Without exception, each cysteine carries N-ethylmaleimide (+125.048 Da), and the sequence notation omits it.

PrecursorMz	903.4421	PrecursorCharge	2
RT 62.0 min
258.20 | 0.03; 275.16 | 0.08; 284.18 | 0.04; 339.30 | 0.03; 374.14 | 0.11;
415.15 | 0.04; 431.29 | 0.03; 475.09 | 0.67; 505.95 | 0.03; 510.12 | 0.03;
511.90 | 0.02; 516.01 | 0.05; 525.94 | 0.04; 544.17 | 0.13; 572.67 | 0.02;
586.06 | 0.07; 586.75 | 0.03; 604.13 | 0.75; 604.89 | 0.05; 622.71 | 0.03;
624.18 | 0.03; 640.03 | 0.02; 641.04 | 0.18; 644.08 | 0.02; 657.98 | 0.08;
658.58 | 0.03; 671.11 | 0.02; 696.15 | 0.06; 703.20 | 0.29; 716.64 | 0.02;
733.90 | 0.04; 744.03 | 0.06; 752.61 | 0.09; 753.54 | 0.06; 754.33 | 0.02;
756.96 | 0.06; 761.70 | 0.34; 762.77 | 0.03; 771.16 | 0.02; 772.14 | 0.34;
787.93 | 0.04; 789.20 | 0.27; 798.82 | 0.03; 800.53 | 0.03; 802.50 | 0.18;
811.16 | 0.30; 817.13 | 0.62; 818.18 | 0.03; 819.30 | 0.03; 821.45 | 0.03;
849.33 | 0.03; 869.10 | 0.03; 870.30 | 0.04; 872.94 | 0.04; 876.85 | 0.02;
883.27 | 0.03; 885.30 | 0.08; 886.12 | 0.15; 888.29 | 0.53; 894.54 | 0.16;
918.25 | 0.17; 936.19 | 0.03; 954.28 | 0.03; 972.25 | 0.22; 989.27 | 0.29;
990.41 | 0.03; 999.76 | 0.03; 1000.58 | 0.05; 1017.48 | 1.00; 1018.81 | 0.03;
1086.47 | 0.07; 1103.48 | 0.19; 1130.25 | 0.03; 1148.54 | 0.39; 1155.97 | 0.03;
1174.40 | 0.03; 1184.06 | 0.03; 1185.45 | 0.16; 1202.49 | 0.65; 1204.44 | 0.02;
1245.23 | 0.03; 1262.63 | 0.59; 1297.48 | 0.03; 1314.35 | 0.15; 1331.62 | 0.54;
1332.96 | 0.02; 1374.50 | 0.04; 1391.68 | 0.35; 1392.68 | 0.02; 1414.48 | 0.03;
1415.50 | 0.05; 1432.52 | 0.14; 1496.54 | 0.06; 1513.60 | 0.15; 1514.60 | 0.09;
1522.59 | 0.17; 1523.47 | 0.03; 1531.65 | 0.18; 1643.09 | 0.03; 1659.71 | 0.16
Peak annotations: 275.16 [y2 +QK] | 374.14 [y3 +V] | 475.09 [y4 +T] | 604.13 [y5 +E] | 703.20 [y6 +V] | 817.13 [y7 +N] | 888.29 [y8 +A] | 1017.48 [y9 +E] | 1148.54 [y10 +M] | 1262.63 [y11 +N] | 1391.68 [y12 +E] | 1522.59 [y13 +M] | 761.70 [y13^2] | 811.16 [y14^2 +V] | 284.18 [b3 +ALV] | 415.15 [b4 +M] | 544.17 [b5 +E] | 789.20 [b7 +NM] | 918.25 [b8 +E] | 989.27 [b9 +A] | 1103.48 [b10 +N] | 1202.49 [b11 +V] | 1331.62 [b12 +E] | 1432.52 [b13 +T] | 1531.65 [b14 +V] | 1659.71 [b15 +Q] | 870.30 [y8-18] | 1374.50 [y12-17] | 802.50 [y14-18^2] | 641.04 [b6-17] | 771.16 [b7-18] | 772.14 [b7-17] | 972.25 [b9-17] | 1086.47 [b10-17] | 1185.45 [b11-17] | 1314.35 [b12-17] | 1414.48 [b13-18] | 1415.50 [b13-17] | 1513.60 [b14-18] | 894.54 [prec-18^2] | 818.18 [y7 13C] | 990.41 [b9 13C] | 1392.68 [y12 13C] | 1523.47 [y13 13C]
Possible peptides:
1. ALVMENMEANVETVQK (99%)
Mods: none; Calculated mass: 1804.8699 Da; Precursor error: -0.2 ppm; Backbone bonds with an ion: 14 of 15; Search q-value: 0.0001; Neutral mass: 1804.870 Da

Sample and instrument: The peptides come from proteins digested with trypsin. MS instrument: Orbitrap Fusion Lumos | fragmentation: CID. Fragments were measured at unit resolution, so match them within 0.5 m/z.